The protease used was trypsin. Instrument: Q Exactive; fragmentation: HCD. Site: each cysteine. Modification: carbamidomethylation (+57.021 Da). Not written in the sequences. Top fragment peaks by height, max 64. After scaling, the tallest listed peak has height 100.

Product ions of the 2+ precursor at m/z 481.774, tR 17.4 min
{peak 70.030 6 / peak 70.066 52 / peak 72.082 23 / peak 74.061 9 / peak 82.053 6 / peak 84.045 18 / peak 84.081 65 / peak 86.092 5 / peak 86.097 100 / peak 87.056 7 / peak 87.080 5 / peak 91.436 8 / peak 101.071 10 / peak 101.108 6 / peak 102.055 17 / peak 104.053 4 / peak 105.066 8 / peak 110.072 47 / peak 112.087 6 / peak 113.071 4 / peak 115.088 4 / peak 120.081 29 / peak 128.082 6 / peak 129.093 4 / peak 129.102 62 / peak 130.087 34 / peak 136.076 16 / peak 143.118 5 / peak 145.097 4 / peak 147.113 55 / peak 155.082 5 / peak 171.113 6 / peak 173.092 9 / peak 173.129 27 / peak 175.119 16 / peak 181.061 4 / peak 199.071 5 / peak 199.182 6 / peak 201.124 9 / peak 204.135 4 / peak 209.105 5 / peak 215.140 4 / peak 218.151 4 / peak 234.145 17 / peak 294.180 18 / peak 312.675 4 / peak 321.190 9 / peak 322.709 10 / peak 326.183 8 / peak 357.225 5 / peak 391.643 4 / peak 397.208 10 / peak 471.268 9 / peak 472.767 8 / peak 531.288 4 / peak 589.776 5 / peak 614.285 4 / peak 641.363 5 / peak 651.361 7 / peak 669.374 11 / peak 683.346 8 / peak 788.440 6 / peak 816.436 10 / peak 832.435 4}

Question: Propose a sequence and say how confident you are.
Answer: ISRNPTFK - high, 98%

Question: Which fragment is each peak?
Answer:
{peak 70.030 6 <n/a> / peak 70.066 52 <imm(P)> / peak 72.082 23 <n/a> / peak 74.061 9 <imm(T)> / peak 82.053 6 <n/a> / peak 84.045 18 <n/a> / peak 84.081 65 <imm(K-NH3)> / peak 86.092 5 <n/a> / peak 86.097 100 <imm(L/I)> / peak 87.056 7 <imm(N)> / peak 87.080 5 <n/a> / peak 91.436 8 <n/a> / peak 101.071 10 <n/a> / peak 101.108 6 <imm(K)> / peak 102.055 17 <n/a> / peak 104.053 4 <n/a> / peak 105.066 8 <n/a> / peak 110.072 47 <n/a> / peak 112.087 6 <imm(R-NH3)> / peak 113.071 4 <n/a> / peak 115.088 4 <n/a> / peak 120.081 29 <imm(F)> / peak 128.082 6 <n/a> / peak 129.093 4 <n/a> / peak 129.102 62 <y1-H2O+> / peak 130.087 34 <y1-NH3+> / peak 136.076 16 <n/a> / peak 143.118 5 <n/a> / peak 145.097 4 <n/a> / peak 147.113 55 <y1+> / peak 155.082 5 <n/a> / peak 171.113 6 <n/a> / peak 173.092 9 <n/a> / peak 173.129 27 <a2+> / peak 175.119 16 <n/a> / peak 181.061 4 <n/a> / peak 199.071 5 <n/a> / peak 199.182 6 <n/a> / peak 201.124 9 <b2+> / peak 204.135 4 <n/a> / peak 209.105 5 <n/a> / peak 215.140 4 <n/a> / peak 218.151 4 <n/a> / peak 234.145 17 <n/a> / peak 294.180 18 <y2+> / peak 312.675 4 <n/a> / peak 321.190 9 <n/a> / peak 322.709 10 <n/a> / peak 326.183 8 <b6-H2O++> / peak 357.225 5 <b3+> / peak 391.643 4 <n/a> / peak 397.208 10 <n/a> / peak 471.268 9 <b4+> / peak 472.767 8 <prec-H2O++> / peak 531.288 4 <n/a> / peak 589.776 5 <n/a> / peak 614.285 4 <n/a> / peak 641.363 5 <n/a> / peak 651.361 7 <b6-H2O+> / peak 669.374 11 <b6+> / peak 683.346 8 <n/a> / peak 788.440 6 <a7+> / peak 816.436 10 <b7+> / peak 832.435 4 <y7-NH3+>}

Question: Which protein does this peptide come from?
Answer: Cell growth-regulating nucleolar protein (Lyar, Q08288), residues 371 to 378.

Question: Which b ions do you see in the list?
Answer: b2, b3, b4, b6 and b7.